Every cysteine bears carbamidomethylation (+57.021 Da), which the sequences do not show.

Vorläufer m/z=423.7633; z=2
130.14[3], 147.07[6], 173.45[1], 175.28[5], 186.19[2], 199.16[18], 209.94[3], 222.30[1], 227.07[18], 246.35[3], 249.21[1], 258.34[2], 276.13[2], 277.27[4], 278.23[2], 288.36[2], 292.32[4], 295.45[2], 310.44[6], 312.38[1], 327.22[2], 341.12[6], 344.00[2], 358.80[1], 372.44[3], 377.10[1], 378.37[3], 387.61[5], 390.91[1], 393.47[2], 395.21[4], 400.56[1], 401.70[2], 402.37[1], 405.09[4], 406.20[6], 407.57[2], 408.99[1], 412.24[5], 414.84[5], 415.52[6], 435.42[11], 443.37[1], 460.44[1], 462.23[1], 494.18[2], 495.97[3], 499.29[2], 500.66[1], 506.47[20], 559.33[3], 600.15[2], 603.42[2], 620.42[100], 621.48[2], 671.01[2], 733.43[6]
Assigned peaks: y_1 = 175.28 | y_3 = 435.42 | y_4 = 506.47 | y_5 = 620.42 | y_6 = 733.43 | b_2 = 227.07 | b_3 = 341.12 | b_4 = 412.24 | b_5 = 559.33 | y_5-17 = 603.42 | b_4-17 = 395.21 | a_2 = 199.16 | p-18(2+) = 414.84 | y_5 isotope = 621.48
Putative IDs:
#1 LLNAFIR | 99%
Elemental formula: C40H67N11O9 | Precursor mass error: -0.3 ppm | Intensity explained: 66% | Bond coverage: 6 of 6 | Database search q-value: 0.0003

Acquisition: Organism(s): Oryza sativa. Recorded for this sample: material: undifferentiated cultured cells; extract: tryptic digest. Digestion enzyme: trypsin. Mass spectrometer used: LTQ Orbitrap. Expect fragment mass errors of up to 0.5 m/z.